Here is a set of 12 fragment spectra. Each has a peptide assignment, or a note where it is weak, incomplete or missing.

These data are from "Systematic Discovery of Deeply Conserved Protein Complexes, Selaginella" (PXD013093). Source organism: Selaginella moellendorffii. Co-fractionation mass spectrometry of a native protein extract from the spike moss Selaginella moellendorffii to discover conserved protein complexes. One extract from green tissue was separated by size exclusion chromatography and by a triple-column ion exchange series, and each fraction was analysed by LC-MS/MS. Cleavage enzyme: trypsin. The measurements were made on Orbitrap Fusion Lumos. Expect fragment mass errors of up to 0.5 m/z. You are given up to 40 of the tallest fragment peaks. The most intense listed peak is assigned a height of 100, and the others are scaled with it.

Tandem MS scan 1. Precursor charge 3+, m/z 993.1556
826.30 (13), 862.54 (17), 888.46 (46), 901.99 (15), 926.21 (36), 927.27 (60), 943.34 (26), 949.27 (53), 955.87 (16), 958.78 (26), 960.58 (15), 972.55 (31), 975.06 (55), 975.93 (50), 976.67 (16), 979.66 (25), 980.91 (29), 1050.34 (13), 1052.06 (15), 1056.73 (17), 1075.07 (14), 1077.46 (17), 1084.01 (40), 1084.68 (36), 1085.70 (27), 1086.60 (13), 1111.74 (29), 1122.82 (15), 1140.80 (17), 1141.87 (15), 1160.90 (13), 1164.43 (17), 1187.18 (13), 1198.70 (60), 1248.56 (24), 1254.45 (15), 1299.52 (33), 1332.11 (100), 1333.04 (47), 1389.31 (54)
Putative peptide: SINPAVDIGQIEGAFAQGVGFFTSEEHR picked at isotope +1
Match confidence: 0.55
Ion assignments:
1084.01 → y20++
1140.80 → y21++
1332.11 → y25++
1160.90 → b23++
1248.56 → y11-NH3
888.46 → y25+++ or y7-NH3

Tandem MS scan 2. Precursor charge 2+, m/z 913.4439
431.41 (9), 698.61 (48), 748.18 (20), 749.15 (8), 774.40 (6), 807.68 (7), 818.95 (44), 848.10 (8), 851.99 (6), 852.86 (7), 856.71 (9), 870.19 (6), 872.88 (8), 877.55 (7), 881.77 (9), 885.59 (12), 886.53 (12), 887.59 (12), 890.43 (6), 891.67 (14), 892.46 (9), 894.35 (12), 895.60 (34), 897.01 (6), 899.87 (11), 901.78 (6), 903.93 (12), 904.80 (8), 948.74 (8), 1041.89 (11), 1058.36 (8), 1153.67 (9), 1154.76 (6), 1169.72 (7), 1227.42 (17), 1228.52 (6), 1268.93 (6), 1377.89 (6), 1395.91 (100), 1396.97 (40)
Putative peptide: FIAVPEGATW(diox)AEM(ox)TVR
Match confidence: 0.30
Ion assignments:
1041.89 → y8
1169.72 → y10
1395.91 → y12
698.61 → y12++
748.18 → y13++
431.41 → b4
886.53 → b9
1377.89 → y12-H2O
1396.97 → y12 iso1

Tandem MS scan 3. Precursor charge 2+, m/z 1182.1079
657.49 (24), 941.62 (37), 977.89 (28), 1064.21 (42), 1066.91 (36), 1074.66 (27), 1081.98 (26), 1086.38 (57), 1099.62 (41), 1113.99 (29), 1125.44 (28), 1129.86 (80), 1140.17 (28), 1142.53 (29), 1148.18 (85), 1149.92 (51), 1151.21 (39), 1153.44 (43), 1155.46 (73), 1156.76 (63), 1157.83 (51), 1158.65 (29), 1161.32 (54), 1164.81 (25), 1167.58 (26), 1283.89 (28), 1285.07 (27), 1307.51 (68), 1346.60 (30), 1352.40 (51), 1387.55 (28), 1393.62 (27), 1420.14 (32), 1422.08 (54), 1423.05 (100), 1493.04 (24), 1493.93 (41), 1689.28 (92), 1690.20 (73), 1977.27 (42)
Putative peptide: LSGGNSSAPVAPAAPAAEVETVPGGR picked at isotope +1
Match confidence: 0.45
Ion assignments:
1422.08 → y15
1493.04 → y16
1689.28 → y18
1081.98 → y24++
1125.44 → y25++
941.62 → b11
1420.14 → b17
1977.27 → b22
1164.81 → y12-H2O
657.49 → b8-NH3
1690.20 → y18 iso1

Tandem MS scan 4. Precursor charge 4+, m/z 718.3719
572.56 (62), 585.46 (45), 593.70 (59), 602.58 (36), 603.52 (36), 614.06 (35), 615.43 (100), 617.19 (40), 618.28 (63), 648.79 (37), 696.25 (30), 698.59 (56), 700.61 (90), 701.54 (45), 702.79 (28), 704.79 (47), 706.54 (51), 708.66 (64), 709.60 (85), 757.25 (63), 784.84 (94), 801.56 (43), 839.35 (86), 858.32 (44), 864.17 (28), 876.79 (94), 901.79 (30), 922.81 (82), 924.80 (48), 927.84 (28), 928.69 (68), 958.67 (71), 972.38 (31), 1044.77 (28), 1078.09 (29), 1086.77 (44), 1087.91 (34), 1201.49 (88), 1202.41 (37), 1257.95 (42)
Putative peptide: HLQHNAEPEAVDLLM(ox)EVETLDILPK
Match confidence: 0.98
Modified residues: oxidation on M15
Matched intensity: 35%
Backbone bonds with an ion: 11 of 24
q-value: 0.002
Termini: one end was not made by the enzyme
Residues whose order the peaks leave open: H1-P8, E9-V11, D12-L14, E18-T19, P24-K25
Ion assignments:
585.46 → y5
698.59 → y6
928.69 → y8
927.84 → b8
614.06 → b11++
784.84 → b14++
858.32 → b15++
922.81 → b16++
972.38 → b17++
1201.49 → b21++
1257.95 → b22++
876.79 → b23+++
1078.09 → b19-H2O++

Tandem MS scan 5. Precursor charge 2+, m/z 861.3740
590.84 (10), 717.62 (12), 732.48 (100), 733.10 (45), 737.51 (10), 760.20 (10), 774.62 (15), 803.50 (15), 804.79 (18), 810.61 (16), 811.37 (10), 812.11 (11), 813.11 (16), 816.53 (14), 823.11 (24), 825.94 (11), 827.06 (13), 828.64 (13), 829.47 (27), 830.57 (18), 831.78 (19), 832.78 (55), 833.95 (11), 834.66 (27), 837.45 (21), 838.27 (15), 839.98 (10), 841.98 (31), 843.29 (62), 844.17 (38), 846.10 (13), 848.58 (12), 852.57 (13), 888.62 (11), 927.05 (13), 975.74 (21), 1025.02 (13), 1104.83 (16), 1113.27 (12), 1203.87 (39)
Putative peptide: EEPYVESGGGGGAGQN(deam)GR
Match confidence: 0.65
Competing matches: EEPYVESGGGGGAGQ(deam)NGR (0.10)
Ion assignments, taking the likeliest candidate:
717.62 → y8
774.62 → y9
831.78 → y10
888.62 → y11
975.74 → y12
1104.83 → y13
1203.87 → y14
732.48 → y16++
834.66 → b7
816.53 → b7-H2O
852.57 → p-H2O++

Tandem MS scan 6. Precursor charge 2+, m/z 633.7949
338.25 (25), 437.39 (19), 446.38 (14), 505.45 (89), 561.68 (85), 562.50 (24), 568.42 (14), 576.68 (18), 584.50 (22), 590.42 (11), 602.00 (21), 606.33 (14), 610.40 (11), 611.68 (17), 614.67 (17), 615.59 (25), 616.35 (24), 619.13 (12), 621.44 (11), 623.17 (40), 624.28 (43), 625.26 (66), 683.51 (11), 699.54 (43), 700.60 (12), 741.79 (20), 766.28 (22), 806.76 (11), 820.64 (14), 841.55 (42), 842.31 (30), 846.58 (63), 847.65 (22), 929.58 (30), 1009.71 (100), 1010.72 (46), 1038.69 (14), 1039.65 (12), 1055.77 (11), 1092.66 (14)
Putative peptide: SGIYM(ox)DFVYR
Match confidence: 0.99
Modified residues: oxidation on M5
Matched intensity: 52%
Backbone bonds with an ion: 8 of 9
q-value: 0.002
Termini: one end was not made by the enzyme
Residues whose order the peaks leave open: G2-I3
Ion assignments:
338.25 → y2
437.39 → y3
584.50 → y4
699.54 → y5
846.58 → y6
1009.71 → y7
505.45 → y7++
590.42 → y9++
568.42 → b5
683.51 → b6
929.58 → b8
1092.66 → b9
625.26 → p-H2O++
700.60 → y5 iso1
847.65 → y6 iso1
1010.72 → y7 iso1

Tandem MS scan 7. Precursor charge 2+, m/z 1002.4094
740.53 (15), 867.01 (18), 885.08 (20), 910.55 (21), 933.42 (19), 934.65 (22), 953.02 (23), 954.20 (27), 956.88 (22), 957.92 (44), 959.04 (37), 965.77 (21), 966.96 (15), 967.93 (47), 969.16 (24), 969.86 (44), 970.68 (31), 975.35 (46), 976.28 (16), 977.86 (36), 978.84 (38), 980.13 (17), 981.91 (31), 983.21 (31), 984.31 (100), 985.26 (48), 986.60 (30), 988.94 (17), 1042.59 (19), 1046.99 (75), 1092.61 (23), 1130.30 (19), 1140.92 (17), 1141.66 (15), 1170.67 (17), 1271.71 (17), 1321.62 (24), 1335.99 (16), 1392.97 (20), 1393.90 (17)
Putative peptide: SEGSSYGGSSYNSGSSYGNR picked at isotope +1
Match confidence: 0.45
Ion assignments:
740.53 → y7

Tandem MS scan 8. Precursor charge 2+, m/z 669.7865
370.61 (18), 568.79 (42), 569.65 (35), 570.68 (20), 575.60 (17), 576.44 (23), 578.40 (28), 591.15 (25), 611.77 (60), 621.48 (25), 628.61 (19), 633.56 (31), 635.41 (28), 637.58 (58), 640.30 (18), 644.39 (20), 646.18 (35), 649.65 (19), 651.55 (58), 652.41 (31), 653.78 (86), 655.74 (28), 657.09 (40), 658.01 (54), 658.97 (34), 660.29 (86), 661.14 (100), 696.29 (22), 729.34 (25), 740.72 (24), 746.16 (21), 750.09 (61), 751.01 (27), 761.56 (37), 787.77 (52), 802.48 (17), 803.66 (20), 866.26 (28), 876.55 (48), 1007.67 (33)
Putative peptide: MALM(ox)DGQGGGEEK
Match confidence: 0.55
Competing matches: M(ox)ALMDGQGGGEEK (0.10)
Ion assignments, taking the likeliest candidate:
576.44 → y6
761.56 → y8
876.55 → y9
568.79 → y11++
578.40 → b5
635.41 → b6
802.48 → b8-H2O
661.14 → p-H2O++

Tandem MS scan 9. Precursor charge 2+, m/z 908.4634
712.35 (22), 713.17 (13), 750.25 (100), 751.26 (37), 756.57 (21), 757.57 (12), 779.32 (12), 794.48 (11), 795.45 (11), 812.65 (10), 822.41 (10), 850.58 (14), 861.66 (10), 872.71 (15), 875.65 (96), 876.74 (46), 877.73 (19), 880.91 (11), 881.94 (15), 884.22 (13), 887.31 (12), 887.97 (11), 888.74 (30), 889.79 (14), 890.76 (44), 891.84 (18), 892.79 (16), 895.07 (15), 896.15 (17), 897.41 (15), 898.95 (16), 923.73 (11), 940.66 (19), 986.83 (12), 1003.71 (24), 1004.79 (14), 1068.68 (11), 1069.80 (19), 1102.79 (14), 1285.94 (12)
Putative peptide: GLGLNEEVQPSLESNTK picked at isotope +1
Match confidence: 0.75
Ion assignments:
875.65 → y8
1003.71 → y9
1102.79 → y10
812.65 → b8
940.66 → b9
794.48 → b8-H2O or y14++
876.74 → y8 iso1
1004.79 → y9 iso1

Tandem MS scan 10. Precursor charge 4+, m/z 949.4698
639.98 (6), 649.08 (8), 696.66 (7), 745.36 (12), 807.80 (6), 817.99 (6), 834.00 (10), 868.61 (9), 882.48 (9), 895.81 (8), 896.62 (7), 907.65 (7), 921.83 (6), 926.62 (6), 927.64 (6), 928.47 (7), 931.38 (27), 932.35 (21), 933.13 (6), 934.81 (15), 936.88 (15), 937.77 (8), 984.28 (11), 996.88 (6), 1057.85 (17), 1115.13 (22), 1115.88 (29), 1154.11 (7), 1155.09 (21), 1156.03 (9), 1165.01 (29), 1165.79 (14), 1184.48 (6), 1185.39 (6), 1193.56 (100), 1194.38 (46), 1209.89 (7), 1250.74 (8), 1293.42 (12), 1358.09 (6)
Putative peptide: IGHFVEGQVLESIGVDFVDESEVLTPADDANHINK picked at isotope +1
Match confidence: 0.30
Competing matches: IGHFVEGQVLESIGVDFVDESEVLTPADDANHIN(deam)K (0.25); IGHFVEGQVLESIGVDFVDESEVLTPADDAN(deam)HINK (0.25)
Ion assignments, taking the likeliest candidate:
926.62 → y8
934.81 → y17++
984.28 → y18++
1057.85 → y19++
1115.13 → y20++
1165.01 → y21++
1293.42 → y24++
868.61 → b8
649.08 → b12++

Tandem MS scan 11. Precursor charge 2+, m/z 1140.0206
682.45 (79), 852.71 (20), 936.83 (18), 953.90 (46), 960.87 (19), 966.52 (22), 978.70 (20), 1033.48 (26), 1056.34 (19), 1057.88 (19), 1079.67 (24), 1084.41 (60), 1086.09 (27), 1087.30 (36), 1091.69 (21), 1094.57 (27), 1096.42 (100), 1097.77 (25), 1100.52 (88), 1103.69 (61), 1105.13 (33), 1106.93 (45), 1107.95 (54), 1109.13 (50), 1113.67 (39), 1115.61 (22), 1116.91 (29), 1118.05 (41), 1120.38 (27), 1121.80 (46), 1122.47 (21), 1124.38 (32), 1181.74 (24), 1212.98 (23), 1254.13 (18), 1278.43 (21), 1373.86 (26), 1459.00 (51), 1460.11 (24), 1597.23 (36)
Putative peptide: no reliable match

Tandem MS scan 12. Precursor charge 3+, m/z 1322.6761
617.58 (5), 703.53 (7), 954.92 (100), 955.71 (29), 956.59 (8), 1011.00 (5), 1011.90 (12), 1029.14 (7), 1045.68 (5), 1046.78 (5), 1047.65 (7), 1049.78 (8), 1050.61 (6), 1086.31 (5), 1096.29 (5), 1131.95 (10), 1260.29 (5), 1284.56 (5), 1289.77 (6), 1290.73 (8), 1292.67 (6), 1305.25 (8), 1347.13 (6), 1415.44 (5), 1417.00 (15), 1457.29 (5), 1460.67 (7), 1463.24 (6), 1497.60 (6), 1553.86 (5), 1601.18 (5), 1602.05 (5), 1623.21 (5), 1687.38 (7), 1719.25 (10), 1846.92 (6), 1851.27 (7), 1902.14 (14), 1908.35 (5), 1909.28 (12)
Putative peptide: NSSDAGGM(ox)LPVPLEASETGILPPINVLASALASASPTDQR picked at isotope +3
Match confidence: 0.40
Competing matches: NSSDAGGM(ox)LPVPLEASETGILPPIN(deam)VLASALASASPTDQR picked at isotope +2 (0.10)
Ion assignments, taking the likeliest candidate:
703.53 → y6
954.92 → y19++
1011.00 → y20++
1096.29 → y22++
1415.44 → b29-H2O++